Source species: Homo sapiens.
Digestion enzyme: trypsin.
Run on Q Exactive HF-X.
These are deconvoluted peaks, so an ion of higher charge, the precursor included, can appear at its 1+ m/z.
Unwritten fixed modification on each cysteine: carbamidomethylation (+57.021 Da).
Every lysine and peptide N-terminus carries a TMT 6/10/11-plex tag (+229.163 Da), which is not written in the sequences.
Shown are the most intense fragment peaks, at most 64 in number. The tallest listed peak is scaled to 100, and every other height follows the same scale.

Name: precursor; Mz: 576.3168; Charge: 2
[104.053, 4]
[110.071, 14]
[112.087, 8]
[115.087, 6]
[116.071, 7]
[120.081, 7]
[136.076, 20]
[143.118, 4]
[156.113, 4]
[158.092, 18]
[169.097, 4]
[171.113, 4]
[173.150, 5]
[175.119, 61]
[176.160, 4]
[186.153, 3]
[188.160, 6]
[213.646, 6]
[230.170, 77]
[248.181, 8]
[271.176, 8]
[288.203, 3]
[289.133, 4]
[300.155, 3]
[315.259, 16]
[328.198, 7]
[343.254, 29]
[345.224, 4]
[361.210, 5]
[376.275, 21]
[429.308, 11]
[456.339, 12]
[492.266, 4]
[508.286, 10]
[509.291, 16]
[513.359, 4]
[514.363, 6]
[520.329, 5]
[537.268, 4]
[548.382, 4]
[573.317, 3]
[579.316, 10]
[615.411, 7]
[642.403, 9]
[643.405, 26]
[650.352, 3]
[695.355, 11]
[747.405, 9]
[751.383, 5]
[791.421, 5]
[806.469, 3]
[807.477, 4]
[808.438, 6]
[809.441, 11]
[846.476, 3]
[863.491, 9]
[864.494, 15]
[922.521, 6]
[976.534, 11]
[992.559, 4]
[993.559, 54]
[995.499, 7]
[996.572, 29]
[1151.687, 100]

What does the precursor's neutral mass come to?
Applying (m/z − 1.00728) × 2 yields 1150.619 Da.

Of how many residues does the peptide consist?
The peptide has 8 residues.

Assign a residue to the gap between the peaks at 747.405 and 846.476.
Difference 99.071, in line with valine (V) (residue mass 99.068).

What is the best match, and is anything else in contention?
* MFAPAVMR (near certain, 98%)

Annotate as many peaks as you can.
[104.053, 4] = immonium M
[110.071, 14] = unknown
[112.087, 8] = immonium R-NH3
[115.087, 6] = unknown
[116.071, 7] = unknown
[120.081, 7] = immonium F
[136.076, 20] = unknown
[143.118, 4] = unknown
[156.113, 4] = unknown
[158.092, 18] = y1-NH3
[169.097, 4] = unknown
[171.113, 4] = unknown
[173.150, 5] = unknown
[175.119, 61] = y1
[176.160, 4] = unknown
[186.153, 3] = unknown
[188.160, 6] = unknown
[213.646, 6] = unknown
[230.170, 77] = whole tag
[248.181, 8] = unknown
[271.176, 8] = unknown
[288.203, 3] = unknown
[289.133, 4] = y2-NH3
[300.155, 3] = unknown
[315.259, 16] = unknown
[328.198, 7] = unknown
[343.254, 29] = unknown
[345.224, 4] = unknown
[361.210, 5] = b1
[376.275, 21] = unknown
[429.308, 11] = unknown
[456.339, 12] = unknown
[492.266, 4] = unknown
[508.286, 10] = unknown
[509.291, 16] = unknown
[513.359, 4] = unknown
[514.363, 6] = unknown
[520.329, 5] = unknown
[537.268, 4] = unknown
[548.382, 4] = unknown
[573.317, 3] = y5
[579.316, 10] = b3
[615.411, 7] = unknown
[642.403, 9] = unknown
[643.405, 26] = unknown
[650.352, 3] = unknown
[695.355, 11] = unknown
[747.405, 9] = b5
[751.383, 5] = unknown
[791.421, 5] = y7
[806.469, 3] = unknown
[807.477, 4] = unknown
[808.438, 6] = unknown
[809.441, 11] = unknown
[846.476, 3] = b6
[863.491, 9] = unknown
[864.494, 15] = unknown
[922.521, 6] = unknown
[976.534, 11] = unknown
[992.559, 4] = unknown
[993.559, 54] = unknown
[995.499, 7] = unknown
[996.572, 29] = unknown
[1151.687, 100] = unknown

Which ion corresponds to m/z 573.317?
For m/z 573.317, the assignment is y5: the last 5 residues (PAVMR), charge 1+.

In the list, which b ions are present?
b1, b3, b5 and b6.

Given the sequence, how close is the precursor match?
Theoretical m/z = 576.3170, thus error = -0.3 ppm.

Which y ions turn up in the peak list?
y1, y5 and y7.